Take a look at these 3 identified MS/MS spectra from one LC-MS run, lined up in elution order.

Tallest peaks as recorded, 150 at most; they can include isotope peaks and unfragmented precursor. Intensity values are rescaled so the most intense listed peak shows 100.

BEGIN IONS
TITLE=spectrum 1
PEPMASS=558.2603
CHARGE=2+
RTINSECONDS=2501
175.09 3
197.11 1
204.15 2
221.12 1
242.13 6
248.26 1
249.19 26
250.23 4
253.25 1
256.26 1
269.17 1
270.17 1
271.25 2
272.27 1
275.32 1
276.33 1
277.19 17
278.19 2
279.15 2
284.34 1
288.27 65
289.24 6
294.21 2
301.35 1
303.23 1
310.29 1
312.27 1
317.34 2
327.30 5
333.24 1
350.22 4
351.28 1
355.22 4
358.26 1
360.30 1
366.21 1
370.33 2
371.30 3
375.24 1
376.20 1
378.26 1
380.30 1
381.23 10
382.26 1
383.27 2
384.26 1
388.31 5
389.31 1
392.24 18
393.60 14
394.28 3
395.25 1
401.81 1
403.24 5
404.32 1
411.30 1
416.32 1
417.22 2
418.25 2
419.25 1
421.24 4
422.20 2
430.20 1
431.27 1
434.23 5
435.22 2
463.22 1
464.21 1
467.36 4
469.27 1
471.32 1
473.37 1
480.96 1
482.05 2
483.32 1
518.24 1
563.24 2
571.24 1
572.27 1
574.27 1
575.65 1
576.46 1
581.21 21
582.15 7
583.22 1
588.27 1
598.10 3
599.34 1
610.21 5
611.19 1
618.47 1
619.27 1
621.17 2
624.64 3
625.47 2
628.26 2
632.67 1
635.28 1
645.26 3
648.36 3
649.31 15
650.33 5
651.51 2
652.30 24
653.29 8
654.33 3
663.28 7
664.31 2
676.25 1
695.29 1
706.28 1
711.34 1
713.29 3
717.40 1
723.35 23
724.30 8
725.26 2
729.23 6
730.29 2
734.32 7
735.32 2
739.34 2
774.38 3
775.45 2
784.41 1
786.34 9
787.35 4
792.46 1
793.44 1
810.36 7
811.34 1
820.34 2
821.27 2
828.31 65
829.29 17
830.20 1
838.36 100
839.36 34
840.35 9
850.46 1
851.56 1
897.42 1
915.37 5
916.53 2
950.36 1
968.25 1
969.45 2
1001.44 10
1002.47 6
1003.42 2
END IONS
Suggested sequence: VTEHMDDIR, 0.95
Formula: C45H74N14O17S | Precursor mass error: -1.5 ppm | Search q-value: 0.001
Ions assigned:
ion	m/z
y_2	288.27
b_7	828.31
b_7 M+1	829.29
y_5	649.31
y_6^2	393.60
y_6	786.34
b_7-H2O	810.36
y_7	915.37
y_3	403.24
y_5 M+1	650.33
y_6 M+1	787.35
b_4	467.36
b_6	713.29
y_1	175.09
y_7 M+1	916.53
b_7-H2O M+1	811.34
y_3 M+1	404.32

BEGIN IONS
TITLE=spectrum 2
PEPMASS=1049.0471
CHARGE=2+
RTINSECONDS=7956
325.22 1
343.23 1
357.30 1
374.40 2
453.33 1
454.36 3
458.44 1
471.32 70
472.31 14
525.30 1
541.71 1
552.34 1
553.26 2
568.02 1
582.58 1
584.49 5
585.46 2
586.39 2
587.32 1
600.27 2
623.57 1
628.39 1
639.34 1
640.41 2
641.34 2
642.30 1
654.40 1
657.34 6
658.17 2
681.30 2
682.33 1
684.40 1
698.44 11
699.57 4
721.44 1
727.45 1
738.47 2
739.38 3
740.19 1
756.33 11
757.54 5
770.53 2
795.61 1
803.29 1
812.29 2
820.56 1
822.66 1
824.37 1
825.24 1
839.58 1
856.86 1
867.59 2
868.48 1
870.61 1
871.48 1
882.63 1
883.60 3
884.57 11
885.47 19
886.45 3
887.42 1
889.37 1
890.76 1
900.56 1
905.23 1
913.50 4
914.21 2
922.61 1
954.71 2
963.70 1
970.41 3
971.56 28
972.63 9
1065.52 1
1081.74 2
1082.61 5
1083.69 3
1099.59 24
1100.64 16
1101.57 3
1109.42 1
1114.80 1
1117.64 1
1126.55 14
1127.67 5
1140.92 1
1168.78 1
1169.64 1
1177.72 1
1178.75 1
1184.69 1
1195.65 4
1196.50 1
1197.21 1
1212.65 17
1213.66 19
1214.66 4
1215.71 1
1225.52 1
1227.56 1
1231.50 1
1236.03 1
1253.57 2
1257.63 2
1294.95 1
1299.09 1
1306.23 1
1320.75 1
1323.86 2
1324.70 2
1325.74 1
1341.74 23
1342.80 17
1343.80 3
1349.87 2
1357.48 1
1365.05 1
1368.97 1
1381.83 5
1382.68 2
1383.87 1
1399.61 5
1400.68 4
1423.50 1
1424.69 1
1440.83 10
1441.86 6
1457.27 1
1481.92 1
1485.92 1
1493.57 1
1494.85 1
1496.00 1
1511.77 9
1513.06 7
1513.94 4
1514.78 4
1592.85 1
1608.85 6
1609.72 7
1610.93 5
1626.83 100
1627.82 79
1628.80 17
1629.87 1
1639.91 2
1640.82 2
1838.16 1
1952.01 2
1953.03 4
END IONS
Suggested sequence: DGVWQAVEIQSWNIPNIK, 0.99
Formula: C96H145N25O28 | Precursor mass error: +5.0 ppm | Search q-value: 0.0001
Ions assigned:
ion	m/z
b_14	1626.83
b_14 M+1	1627.82
y_4	471.32
y_8	971.56
y_9	1099.59
y_11	1341.74
b_8	885.47
b_11	1213.66
y_11 M+1	1342.80
y_10	1212.65
y_9 M+1	1100.64
y_4 M+1	472.31
b_10	1126.55
y_6	698.44
y_7	884.57
b_7	756.33
y_12	1440.83
y_8 M+1	972.63
y_13	1511.77
b_14-NH3	1609.72
y_12 M+1	1441.86
b_6	657.34
b_14-H2O	1608.85
y_5	584.49
b_10 M+1	1127.67
y_9-NH3	1082.61
b_12	1399.61
b_11 M+1	1214.66
b_12 M+1	1400.68
y_15^2	913.50
y_6 M+1	699.57
y_4-NH3	454.36
b_8 M+1	886.45
b_7-NH3	739.38
y_9-NH3 M+1	1083.69
y_9-H2O	1081.74
b_6-NH3	640.41
b_7-H2O	738.47
b_6 M+1	658.17
y_5 M+1	585.46
b_7-NH3 M+1	740.19

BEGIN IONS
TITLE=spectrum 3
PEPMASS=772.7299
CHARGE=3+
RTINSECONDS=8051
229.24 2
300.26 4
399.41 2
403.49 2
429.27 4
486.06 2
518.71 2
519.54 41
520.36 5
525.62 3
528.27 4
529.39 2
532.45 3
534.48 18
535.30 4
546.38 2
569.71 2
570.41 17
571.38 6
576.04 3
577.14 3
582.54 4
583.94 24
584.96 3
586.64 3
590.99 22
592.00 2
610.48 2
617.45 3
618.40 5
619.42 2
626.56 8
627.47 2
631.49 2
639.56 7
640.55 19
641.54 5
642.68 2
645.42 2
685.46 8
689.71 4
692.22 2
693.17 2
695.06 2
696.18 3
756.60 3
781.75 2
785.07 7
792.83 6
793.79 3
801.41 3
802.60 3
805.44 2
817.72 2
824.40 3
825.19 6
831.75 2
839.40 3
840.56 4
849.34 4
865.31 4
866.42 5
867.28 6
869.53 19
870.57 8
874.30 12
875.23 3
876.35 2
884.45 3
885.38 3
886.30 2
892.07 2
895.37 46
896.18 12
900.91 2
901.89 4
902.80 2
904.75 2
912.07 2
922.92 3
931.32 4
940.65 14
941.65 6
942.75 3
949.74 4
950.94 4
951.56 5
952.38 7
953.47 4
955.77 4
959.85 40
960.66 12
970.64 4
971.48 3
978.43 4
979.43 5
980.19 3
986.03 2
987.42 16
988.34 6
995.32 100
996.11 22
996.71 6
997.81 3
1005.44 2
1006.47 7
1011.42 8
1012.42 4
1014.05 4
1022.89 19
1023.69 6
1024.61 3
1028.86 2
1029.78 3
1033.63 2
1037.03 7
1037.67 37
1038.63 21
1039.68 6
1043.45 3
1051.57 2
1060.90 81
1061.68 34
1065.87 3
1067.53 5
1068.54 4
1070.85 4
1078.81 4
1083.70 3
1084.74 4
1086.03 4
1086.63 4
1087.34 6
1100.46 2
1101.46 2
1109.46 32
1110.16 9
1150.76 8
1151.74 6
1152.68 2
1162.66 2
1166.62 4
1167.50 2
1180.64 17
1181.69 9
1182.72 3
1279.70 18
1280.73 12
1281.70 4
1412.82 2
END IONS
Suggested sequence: VPMAEGYRFDLPAIADYFLK, 0.99
Formula: C110H162N24O29S | Precursor mass error: +0.8 ppm | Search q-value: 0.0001
Ions assigned:
ion	m/z
y_17^2	995.32
y_18^2	1060.90
y_15^2	895.37
y_9^2	519.54
y_16^2	959.85
y_9	1037.67
y_19^2	1109.46
b_10^2	583.94
y_9 M+1	1038.63
y_7	869.53
b_11^2	640.55
b_11	1279.70
y_4	570.41
y_8	940.65
b_11 M+1	1280.73
b_16^2	874.30
y_7 M+1	870.57
y_5	685.46
y_10	1150.76
y_4 M+1	571.38
y_10 M+1	1151.74
y_8 M+1	941.65
b_5	528.27
b_10	1166.62
a_3	300.26
b_10 M+1	1167.50
b_9	1051.57
y_12	1412.82

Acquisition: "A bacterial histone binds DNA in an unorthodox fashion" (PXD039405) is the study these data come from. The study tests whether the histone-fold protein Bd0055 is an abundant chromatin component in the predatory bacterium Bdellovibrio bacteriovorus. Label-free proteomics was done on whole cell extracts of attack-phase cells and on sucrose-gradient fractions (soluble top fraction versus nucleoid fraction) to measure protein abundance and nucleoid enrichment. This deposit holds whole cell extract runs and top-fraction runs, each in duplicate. Sample conditions: organism: Bdellovibrio bacteriovorus; material: cells; extract: sucrose gradient top fraction (soluble cytosolic proteins); method: LTQ Orbitrap Velos, CID, 120 min stepped gradient. The peptides result from digestion with trypsin. The data were collected using CID fragmentation. Low-resolution MS/MS; allow 0.5 m/z on fragment masses.